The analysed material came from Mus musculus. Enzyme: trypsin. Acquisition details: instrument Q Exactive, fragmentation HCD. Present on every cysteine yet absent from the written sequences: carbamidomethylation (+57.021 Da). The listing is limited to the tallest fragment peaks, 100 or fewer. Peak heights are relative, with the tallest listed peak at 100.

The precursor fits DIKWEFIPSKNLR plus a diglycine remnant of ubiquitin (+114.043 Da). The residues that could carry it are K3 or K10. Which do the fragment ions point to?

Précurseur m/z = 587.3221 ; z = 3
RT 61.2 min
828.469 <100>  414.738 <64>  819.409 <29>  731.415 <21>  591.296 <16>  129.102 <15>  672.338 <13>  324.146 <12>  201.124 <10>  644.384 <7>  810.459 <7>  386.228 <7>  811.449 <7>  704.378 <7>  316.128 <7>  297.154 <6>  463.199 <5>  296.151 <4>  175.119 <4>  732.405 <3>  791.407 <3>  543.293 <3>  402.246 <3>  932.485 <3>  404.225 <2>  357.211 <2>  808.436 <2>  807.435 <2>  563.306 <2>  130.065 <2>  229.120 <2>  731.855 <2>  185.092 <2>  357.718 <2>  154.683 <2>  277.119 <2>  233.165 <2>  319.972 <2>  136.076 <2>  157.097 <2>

Site assignment: K10 (DIKWEFIPSK[+114.0429]NLR). The evidence from y6^2 at 414.738, b6 at 819.409 and y6 at 828.469 fits K10 and not K3.

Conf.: high
Fragment annotation:
157.10  internal-PS-28
175.12  y1
185.09  internal-PS
201.12  a2
229.12  b2
277.12  internal-EF
316.13  internal-WE
357.21  b3
402.25  y3
414.74  y6^2
463.20  internal-WEF
543.29  b4
591.30  internal-KWEF
644.38  y4
672.34  b5
731.42  y5
791.41  a6
810.46  y6-18
811.45  y6-17
819.41  b6
828.47  y6
932.49  b7